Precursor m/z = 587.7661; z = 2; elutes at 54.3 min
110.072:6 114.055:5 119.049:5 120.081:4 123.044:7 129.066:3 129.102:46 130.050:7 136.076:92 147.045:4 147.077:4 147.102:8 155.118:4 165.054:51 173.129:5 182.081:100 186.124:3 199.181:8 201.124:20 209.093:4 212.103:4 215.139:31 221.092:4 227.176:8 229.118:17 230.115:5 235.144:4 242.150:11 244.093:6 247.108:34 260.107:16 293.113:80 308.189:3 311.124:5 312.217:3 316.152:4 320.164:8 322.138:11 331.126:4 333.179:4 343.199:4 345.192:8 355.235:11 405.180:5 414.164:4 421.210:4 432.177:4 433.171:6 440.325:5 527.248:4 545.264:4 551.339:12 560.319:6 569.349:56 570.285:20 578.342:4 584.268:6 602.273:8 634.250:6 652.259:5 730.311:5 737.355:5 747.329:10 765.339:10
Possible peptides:
1. LSDQTGYVEY, probability 0.99
PTMs: none
Formula: C52H75N11O20
Precursor mass error: -1.1 ppm
Backbone bonds with an ion: 7 of 9
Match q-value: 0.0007
Protein's organism: Homo sapiens
Measured neutral mass: 1173.518 Da
Assigned peaks: y1 = 182.081 | y2 = 311.124 | b2 = 201.124 | b3 = 316.152 | b5 = 545.264 | b6 = 602.273 | b7 = 765.339 | y2-H2O = 293.113 | b5-H2O = 527.248 | b6-H2O = 584.268 | b7-H2O = 747.329 | a2 = 173.129 | internal-QT-H2O = 212.103 | internal-GY = 221.092 | internal-VE = 229.118 | internal-QT = 230.115 | internal-DQ = 244.093 | internal-TGY = 322.138 | internal-SDQ = 331.126 | internal-TGYV = 421.210 | imm(Y) = 136.076

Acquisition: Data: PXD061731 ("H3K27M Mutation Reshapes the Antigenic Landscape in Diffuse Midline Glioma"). organism=Homo sapiens. The sample: strain: BT245; material: cells; genotype: H3K27M knockout (mutant H3F3A allele disrupted); health: diffuse midline glioma, H3K27-altered; treatment: untreated; medium: tumour stem medium; extract: HLA class I immunoprecipitation (W6/32). The peptides under study were measured in the absence of a protease digestion step. Fragmentation was carried out by HCD, with Orbitrap Exploris 480 as the instrument.